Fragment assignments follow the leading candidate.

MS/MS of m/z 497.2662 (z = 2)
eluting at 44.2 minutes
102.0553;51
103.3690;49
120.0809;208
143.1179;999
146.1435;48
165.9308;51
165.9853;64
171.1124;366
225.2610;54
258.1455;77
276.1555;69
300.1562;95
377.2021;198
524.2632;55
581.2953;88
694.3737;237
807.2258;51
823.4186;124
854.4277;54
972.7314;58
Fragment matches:
276.1555 y2 +EK
377.2021 y3 +T
524.2632 y4 +F
581.2953 y5 +G
694.3737 y6 +L
823.4186 y7 +E
171.1124 b2 +AV
300.1562 b3 +E
258.1455 y2-H2O
143.1179 a2
102.0553 immonium E
120.0809 immonium F
Candidate sequences:
1. AVELGFTEK (secure)
Chemical formula: C45H72N10O15; Monoisotopic mass: 992.5179 Da; Protein: Tat pathway signal sequence domain protein (PV946_09025, A0AAP3YF00)

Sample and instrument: Sample: Bacillus amyloliquefaciens. Culture supernatant proteins precipitated with ammonium sulfate, FASP digestion with trypsin, C18 desalting; nanoLC-MS/MS on C18 (60 min gradient) with Q Exactive, positive mode, data-dependent top10 HCD. The protease used was trypsin. Acquisition instrument: Q Exactive.